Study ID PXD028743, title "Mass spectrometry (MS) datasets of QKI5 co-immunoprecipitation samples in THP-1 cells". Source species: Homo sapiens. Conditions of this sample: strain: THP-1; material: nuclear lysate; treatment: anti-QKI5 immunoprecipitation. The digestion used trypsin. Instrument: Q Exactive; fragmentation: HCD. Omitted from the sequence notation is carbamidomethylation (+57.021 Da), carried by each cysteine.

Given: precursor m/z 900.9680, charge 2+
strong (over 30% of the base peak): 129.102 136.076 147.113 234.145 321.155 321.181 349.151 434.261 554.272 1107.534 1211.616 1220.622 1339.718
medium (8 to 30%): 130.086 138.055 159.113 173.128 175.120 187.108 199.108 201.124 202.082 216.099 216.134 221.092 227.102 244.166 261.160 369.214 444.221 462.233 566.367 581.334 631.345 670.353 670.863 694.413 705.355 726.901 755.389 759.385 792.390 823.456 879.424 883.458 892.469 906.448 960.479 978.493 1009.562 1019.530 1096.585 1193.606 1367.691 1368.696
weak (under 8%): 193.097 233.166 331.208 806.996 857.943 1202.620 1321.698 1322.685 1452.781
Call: SGGFIKDSSVELFLSSK, 0.99
Molecular formula: C81H129N19O27 | Protein: RNA-binding protein 12B (RBM12B, Q8IXT5) | Location: 60-76 | Taxon: Homo sapiens | Stretches of unproven order: S1-G3
Fragment assignments:
129.102 y1-H2O
130.086 y1-NH3
147.113 y1
159.113 int(SV-CO)
173.128 int(LS-CO)
187.108 int(SV)
201.124 int(LS)
202.082 b3
216.134 y2-H2O
233.166 int(FI-CO)
234.145 y2
261.160 int(FI)
321.155 a4
321.181 y3
349.151 b4
434.261 y4
444.221 b5-H2O
462.233 b5
554.272 b11^2+
581.334 y5
670.353 y12^2+
694.413 y6
705.355 b7
726.901 y13^2+
792.390 b8
823.456 y7
879.424 b9
892.469 precursor-NH3^2+
960.479 b10-H2O
978.493 b10
1009.562 y9
1096.585 y10
1107.534 b11
1193.606 y11-H2O
1202.620 b12-H2O
1211.616 y11
1220.622 b12
1321.698 y12-H2O
1322.685 y12-NH3
1339.718 y12
1367.691 b13
1368.696 b13 13C
1452.781 y13